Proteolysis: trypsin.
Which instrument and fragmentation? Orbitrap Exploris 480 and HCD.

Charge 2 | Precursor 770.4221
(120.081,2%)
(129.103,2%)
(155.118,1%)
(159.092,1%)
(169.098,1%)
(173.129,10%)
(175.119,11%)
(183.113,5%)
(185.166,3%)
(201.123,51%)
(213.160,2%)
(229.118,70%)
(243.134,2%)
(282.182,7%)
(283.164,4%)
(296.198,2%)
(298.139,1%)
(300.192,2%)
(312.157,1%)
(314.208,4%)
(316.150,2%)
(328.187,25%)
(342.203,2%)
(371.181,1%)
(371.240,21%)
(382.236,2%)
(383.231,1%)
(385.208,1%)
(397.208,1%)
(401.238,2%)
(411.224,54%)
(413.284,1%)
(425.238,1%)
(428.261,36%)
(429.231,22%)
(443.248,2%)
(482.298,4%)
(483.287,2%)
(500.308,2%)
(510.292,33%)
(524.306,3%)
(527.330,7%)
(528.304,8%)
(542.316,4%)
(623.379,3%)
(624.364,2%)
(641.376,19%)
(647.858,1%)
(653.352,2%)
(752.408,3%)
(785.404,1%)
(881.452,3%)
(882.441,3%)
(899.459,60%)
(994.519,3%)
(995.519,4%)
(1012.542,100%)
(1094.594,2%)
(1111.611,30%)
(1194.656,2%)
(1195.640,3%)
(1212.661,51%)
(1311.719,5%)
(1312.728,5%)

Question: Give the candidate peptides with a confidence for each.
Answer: DLVTVLEENVGPVR
Assignment confidence: 0.99

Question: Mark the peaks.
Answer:
175.119  y1
371.240  y3
428.261  y4
527.330  y5
1012.542  y9
1111.611  y10
1212.661  y11
1311.719  y12
229.118  b2
328.187  b3
429.231  b4
528.304  b5
1194.656  y11-H2O
1195.640  y11-NH3
647.858  y12-NH3²⁺
411.224  b4-H2O
510.292  b5-H2O
623.379  b6-H2O
201.123  a2
300.192  a3
401.238  a4
500.308  a5
185.166  int LV-CO
213.160  int LV
243.134  int LE
296.198  int LVT-H2O
314.208  int LVT
342.203  int VLE
443.248  int TVLE
1312.728  y12+i

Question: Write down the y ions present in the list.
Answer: y1, y3, y4, y5, y9, y10, y11 and y12.

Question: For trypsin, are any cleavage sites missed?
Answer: Zero missed sites.